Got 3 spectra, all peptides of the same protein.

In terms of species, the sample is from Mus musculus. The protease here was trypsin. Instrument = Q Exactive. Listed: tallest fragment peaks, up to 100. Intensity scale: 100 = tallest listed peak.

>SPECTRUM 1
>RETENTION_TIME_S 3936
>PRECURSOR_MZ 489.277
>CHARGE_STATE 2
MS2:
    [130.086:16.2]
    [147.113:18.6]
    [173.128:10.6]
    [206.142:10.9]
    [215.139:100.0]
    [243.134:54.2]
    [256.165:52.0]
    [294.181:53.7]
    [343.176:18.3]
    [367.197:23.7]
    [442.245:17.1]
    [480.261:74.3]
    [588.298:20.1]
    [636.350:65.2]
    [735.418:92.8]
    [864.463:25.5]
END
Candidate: LEVK[Formyl]WFK
Confidence: probable, 90%
Assigned peaks: 130.086: y1-NH3, 147.113: y1, 215.139: a2, 243.134: b2, 256.165: int. VK[Formyl], 294.181: y2, 343.176: int. K[Formyl]W, 442.245: int. VK[Formyl]W, 480.261: y3, 636.350: y4, 735.418: y5, 864.463: y6

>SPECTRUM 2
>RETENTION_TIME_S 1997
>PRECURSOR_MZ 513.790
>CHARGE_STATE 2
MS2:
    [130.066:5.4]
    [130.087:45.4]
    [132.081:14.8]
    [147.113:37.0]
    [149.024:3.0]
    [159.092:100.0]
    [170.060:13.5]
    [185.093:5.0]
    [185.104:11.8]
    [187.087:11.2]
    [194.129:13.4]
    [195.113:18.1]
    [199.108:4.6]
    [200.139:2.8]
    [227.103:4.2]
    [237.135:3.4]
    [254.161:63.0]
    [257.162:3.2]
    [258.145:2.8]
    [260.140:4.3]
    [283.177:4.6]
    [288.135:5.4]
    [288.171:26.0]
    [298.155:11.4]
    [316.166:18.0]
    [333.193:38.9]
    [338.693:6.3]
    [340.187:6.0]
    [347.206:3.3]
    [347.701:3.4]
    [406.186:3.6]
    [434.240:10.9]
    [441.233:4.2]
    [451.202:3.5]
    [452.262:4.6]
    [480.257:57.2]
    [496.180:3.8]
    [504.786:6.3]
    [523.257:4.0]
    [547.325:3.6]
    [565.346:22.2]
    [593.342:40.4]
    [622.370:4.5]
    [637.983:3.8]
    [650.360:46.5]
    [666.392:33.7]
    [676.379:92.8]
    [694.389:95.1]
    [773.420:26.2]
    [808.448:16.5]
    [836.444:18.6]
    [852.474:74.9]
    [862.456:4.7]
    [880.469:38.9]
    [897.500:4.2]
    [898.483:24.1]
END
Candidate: PRPELTWK
Confidence: confident, 99%
Assigned peaks: 130.087: y1-NH3, 147.113: y1, 159.092: Imm-W, 199.108: int. PE-CO, 227.103: int. PE, 237.135: b2-NH3, 254.161: b2, 260.140: int. TW-CO, 288.135: int. TW, 288.171: b5-H2O²⁺, 316.166: y2-NH3, 333.193: y2, 340.187: int. PEL, 347.701: b6²⁺, 434.240: y3, 441.233: int. PELT, 452.262: a4, 480.257: b4, 504.786: parent-H2O²⁺, 547.325: y4, 565.346: a5, 593.342: b5, 666.392: a6, 694.389: b6, 773.420: y6, 852.474: a7, 862.456: b7-H2O, 880.469: b7

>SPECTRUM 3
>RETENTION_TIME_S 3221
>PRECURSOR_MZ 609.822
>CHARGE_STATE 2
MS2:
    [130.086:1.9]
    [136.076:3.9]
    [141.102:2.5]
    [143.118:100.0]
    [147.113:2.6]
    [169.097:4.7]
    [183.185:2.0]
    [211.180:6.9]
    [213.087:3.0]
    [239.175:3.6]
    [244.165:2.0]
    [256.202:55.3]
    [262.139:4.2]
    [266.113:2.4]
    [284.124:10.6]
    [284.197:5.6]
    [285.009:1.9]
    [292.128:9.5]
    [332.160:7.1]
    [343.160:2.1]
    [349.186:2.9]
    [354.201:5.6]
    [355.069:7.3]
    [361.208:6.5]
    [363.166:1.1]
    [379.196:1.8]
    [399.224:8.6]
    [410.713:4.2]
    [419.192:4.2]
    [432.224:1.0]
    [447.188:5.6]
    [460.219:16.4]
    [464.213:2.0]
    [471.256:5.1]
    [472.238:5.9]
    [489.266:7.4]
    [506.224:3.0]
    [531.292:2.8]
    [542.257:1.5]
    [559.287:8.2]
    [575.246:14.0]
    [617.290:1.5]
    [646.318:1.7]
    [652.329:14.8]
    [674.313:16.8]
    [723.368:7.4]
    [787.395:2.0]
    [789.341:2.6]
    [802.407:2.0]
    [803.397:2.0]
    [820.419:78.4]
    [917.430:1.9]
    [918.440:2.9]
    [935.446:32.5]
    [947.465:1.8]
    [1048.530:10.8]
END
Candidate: [Carbamidomethyl]-ILDPAYQVDK
Confidence: probable, 90%
Assigned peaks: 130.086: y1-NH3, 136.076: Imm-Y, 141.102: int. PA-CO, 143.118: a1, 147.113: y1, 169.097: int. PA, 213.087: int. DP, 256.202: a2, 262.139: y2, 284.124: int. DPA, 284.197: b2, 292.128: int. YQ, 332.160: int. PAY, 343.160: int. QVD, 361.208: y3, 363.166: int. AYQ, 399.224: b3, 410.713: y7²⁺, 447.188: int. DPAY, 460.219: int. PAYQ, 471.256: y4-H2O, 472.238: y4-NH3, 489.266: y4, 506.224: int. YQVD, 559.287: int. PAYQV, 652.329: y5, 674.313: int. PAYQVD, 723.368: y6, 802.407: y7-H2O, 803.397: y7-NH3, 820.419: y7, 917.430: y8-H2O, 935.446: y8, 1048.530: y9

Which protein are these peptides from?
Myosin-binding protein C, slow-type (Mybpc1, A0A571BEN1).

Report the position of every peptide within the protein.
ILDPAYQVDK (244-253), LEVKWFK (268-274), PRPELTWK (836-843).

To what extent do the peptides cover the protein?
Together they cover 25 out of 1139 residues (2%).